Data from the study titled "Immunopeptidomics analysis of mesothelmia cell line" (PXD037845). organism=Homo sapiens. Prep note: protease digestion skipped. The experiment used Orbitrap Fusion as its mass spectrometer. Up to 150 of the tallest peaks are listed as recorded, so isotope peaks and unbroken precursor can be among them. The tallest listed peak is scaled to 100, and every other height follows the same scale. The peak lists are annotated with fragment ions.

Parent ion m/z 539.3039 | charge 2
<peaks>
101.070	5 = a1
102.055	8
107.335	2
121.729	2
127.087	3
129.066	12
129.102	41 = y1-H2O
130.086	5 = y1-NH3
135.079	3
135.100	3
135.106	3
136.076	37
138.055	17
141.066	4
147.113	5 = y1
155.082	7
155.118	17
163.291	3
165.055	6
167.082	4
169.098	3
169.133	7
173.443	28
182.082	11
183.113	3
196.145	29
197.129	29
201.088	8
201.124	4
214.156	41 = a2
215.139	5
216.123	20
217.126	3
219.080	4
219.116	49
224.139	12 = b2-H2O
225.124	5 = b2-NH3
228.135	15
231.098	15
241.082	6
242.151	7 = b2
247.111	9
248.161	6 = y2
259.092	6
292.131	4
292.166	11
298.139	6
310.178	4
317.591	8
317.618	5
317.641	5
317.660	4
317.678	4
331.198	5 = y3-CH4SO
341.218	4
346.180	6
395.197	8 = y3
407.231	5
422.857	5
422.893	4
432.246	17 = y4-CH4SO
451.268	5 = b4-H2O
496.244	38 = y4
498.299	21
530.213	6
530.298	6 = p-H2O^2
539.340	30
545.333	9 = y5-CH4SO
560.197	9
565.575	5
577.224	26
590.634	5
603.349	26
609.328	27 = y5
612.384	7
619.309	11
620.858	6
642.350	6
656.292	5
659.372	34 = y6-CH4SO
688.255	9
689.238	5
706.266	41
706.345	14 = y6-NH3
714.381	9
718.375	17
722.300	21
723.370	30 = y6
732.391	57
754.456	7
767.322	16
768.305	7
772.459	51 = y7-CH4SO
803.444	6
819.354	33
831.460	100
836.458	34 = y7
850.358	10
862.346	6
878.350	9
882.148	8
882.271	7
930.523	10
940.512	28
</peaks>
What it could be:
1) QIINITM(ox)TK, probability 99%
Calculated monoisotopic mass: 1076.5900 Da; Precursor error: +3.0 ppm; Share of listed intensity explained: 28%; Cleavages seen: 7 of 8; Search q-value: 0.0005; From protein: Nuclear mitotic apparatus protein 1 (NUMA1, Q14980); Residues: 1813-1821; Protein's organism: Homo sapiens; Order not fixed by the main ion series: Q1-I2
Another precursor seems to contribute: M(ox)VVESVERI, 2+, precursor 539.29. Ions: 247.111 [b2]; 346.180 [b3]; 603.349 [y5]; 732.391 [y6]; 831.460 [y7]; 930.523 [y8]